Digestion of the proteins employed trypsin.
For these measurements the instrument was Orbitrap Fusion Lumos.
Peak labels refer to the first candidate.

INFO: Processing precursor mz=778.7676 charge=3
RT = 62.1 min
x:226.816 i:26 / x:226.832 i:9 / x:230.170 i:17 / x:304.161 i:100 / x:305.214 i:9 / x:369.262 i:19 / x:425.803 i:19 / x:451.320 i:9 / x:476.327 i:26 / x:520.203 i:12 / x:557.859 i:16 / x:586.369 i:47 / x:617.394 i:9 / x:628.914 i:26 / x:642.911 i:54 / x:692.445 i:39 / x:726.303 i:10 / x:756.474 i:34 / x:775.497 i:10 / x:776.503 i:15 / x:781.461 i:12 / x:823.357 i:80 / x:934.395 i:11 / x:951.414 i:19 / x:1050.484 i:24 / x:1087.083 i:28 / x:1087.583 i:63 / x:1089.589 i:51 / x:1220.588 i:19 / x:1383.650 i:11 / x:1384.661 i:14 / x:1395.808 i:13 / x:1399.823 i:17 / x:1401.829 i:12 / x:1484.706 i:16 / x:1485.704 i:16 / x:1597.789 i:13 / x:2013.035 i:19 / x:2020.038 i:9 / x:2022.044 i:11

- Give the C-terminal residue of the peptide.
  Arginine, written R.

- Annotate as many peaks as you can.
  304.16 (y2 +ER), 726.30 (y6), 823.36 (y7 +P), 951.41 (y8 +Q), 1050.48 (y9 +V), 1220.59 (y11 +GI), 1383.65 (y12 +Y), 1484.71 (y13 +T), 1597.79 (y14 +I), 369.26 (b1^2 +[TMTpro]-K[TMTpro]), 425.80 (b2^2 +I), 476.33 (b3^2 +T), 557.86 (b4^2 +Y), 586.37 (b5^2 +G), 642.91 (b6^2 +I), 692.45 (b7^2 +V), 756.47 (b8^2 +Q), 934.40 (y8-NH3), 520.20 (int PGSYD), 305.21 (tag ion), 1384.66 (y12 M+1), 1485.70 (y13 M+1)

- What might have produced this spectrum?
  1. [TMTpro]-K[TMTpro]ITYGIVQPGSYDER: high, 99%

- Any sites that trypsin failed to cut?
  Count: 1. Location: after K1.

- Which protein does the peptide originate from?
  Type I restriction-modification system, S subunit (hsdS, Q6MH62), residues 232 to 246.

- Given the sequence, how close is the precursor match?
  The error is -2.9 ppm relative to the theoretical m/z of 778.7698.

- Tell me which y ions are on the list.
  y2, y6, y7, y8, y9, y11, y12, y13 and y14.